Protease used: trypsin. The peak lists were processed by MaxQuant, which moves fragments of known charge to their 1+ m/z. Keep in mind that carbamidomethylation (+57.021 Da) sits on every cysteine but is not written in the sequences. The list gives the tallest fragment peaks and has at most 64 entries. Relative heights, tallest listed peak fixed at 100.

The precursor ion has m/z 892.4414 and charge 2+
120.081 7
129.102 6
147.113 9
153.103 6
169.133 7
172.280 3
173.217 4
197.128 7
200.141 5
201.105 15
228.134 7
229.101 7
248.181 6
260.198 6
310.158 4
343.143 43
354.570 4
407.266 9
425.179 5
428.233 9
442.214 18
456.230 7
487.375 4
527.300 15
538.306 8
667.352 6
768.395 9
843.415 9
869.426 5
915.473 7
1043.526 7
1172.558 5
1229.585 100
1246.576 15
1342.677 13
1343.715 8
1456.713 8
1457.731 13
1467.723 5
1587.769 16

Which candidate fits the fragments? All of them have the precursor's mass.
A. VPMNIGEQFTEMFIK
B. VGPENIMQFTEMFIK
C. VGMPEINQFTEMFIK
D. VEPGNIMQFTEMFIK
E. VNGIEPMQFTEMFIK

A: VPMNIGEQFTEMFIK. Looking at matched b and y ions, we get 17 for A, 10 for B, 10 for C, 10 for D and 10 for E.

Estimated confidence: almost certain
Ion assignments: 147.113 -> y1+ +K, 260.198 -> y2+ +I, 407.266 -> y3+ +F, 538.306 -> y4+ +M, 667.352 -> y5+ +E, 768.395 -> y6+ +T, 915.473 -> y7+ +F, 1043.526 -> y8+ +Q, 1172.558 -> y9+ +E, 1229.585 -> y10+ +G, 1342.677 -> y11+ +I, 1456.713 -> y12+ +N, 1587.769 -> y13+ +M, 197.128 -> b2+ +VP, 442.214 -> b4+ +MN, 869.426 -> b8+, 1246.576 -> b11+ +FTE, 129.102 -> y1-H2O+, 310.158 -> b3-H2O+, 425.179 -> b4-NH3+, 169.133 -> a2+, 200.141 -> int(NI-CO), 201.105 -> int(PM-CO), 228.134 -> int(NI), 229.101 -> int(PM), 343.143 -> int(PMN), 456.230 -> int(PMNI), 120.081 -> immonium F